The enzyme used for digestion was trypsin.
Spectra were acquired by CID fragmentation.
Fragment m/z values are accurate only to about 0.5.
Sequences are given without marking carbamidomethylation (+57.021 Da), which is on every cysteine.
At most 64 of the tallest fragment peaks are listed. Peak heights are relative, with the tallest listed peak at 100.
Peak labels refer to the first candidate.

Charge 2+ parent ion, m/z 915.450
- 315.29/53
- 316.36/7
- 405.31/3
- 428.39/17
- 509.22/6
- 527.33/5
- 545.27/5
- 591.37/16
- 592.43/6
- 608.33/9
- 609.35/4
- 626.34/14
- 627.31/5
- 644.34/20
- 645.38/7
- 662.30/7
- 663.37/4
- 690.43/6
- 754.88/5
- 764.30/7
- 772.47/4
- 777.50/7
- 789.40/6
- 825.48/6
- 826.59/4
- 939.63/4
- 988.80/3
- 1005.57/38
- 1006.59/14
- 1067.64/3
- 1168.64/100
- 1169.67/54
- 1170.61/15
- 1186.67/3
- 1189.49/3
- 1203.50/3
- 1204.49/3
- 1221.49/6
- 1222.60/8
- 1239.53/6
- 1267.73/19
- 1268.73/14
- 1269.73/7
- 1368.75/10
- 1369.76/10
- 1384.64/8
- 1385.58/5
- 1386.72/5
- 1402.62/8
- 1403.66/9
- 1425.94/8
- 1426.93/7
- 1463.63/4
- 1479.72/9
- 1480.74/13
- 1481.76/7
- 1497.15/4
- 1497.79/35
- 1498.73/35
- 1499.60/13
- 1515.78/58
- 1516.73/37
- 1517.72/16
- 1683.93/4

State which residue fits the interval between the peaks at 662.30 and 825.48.
The residue mass of tyrosine (Y) is 163.06, which matches the gap of 163.18.

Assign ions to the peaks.
- y3, 315.29
- y4, 428.39
- y5, 591.37
- y6, 690.43
- y7, 777.50
- y9, 1005.57
- y10, 1168.64
- y11, 1267.73
- y12, 1368.75
- b4, 405.31
- b7, 662.30
- b8, 825.48
- b12, 1239.53
- b13, 1402.62
- b14, 1515.78
- b16, 1683.93
- b6-18, 545.27
- b7-18, 644.34
- b12-18, 1221.49
- b12-17, 1222.60
- b13-18, 1384.64
- b14-18, 1497.79
- b14-17, 1498.73
- y5+i, 592.43
- b7-18+i, 645.38
- b7+i, 663.37
- y9+i, 1006.59
- y10+i, 1169.67
- y11+i, 1268.73
- y12+i, 1369.76
- b14-17+i, 1499.60
- b14+i, 1516.73

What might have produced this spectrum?
STDTGTVYNNSVYIPAK (very strong, 99%)

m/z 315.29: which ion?
m/z 315.29 is due to y3, that is, the last 3 residues (PAK), charge 1+.